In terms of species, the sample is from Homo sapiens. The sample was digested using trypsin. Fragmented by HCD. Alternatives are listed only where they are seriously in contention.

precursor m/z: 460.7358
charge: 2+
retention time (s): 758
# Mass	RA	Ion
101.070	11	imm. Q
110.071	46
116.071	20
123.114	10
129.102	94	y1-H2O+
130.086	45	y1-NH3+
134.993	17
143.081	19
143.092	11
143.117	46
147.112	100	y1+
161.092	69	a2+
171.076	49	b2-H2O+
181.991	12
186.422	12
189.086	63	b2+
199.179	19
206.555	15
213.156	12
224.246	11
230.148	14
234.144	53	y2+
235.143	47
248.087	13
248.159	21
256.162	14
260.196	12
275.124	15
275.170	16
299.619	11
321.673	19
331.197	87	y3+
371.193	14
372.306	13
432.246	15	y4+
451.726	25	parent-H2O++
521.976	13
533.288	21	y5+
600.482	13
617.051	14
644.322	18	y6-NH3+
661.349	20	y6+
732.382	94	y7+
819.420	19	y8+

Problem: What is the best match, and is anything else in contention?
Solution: TSAQTTPSK
Chance of being right: 0.99